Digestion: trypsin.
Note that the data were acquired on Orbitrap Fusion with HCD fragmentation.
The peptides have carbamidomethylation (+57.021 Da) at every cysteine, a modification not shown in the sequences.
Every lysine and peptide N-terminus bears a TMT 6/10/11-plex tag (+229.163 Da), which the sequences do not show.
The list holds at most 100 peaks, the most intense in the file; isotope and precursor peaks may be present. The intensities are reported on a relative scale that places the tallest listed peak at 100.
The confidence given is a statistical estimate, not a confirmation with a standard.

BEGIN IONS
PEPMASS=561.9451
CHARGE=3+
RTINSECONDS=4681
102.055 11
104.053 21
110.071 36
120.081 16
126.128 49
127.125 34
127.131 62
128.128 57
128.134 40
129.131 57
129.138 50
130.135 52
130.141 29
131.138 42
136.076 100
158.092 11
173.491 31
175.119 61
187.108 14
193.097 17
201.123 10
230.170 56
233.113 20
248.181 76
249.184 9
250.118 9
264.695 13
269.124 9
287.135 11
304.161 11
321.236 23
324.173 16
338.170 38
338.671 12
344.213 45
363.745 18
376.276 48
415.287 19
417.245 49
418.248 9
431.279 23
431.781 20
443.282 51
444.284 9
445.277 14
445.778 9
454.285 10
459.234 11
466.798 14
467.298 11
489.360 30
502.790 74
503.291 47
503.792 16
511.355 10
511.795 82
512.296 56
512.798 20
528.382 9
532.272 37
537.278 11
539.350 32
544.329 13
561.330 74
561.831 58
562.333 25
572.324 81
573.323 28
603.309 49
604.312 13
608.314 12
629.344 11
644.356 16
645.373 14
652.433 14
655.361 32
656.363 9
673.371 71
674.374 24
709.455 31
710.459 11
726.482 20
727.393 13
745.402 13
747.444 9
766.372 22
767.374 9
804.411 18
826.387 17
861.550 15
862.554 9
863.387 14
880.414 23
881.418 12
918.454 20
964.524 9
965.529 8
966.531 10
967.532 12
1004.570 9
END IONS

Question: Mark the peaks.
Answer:
  102.055 Imm-E
  104.053 Imm-M
  126.128 reporter ion
  127.125 reporter ion
  127.131 reporter ion
  128.128 reporter ion
  128.134 reporter ion
  129.131 reporter ion
  129.138 reporter ion
  130.135 reporter ion
  130.141 reporter ion
  131.138 reporter ion
  136.076 Imm-Y
  158.092 y1-NH3
  175.119 y1
  230.170 intact tag
  287.135 y2-NH3
  304.161 y2
  344.213 b1
  415.287 a2
  417.245 y3
  418.248 y3 isotope
  443.282 b2
  444.284 b2 isotope
  532.272 y4
  544.329 a3
  572.324 b3
  573.323 b3 isotope
  603.309 y5
  604.312 y5 isotope
  645.373 a4
  655.361 b4-H2O
  656.363 b4-H2O isotope
  673.371 b4
  674.374 b4 isotope
  766.372 y6
  767.374 y6 isotope
  804.411 b5
  863.387 y7-NH3
  880.414 y7
  881.418 y7 isotope
  918.454 b6

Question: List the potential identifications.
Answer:
- NVETMNYADIER - almost certain

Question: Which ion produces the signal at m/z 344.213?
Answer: m/z 344.213 is b1: the first residue (N), charge 1+.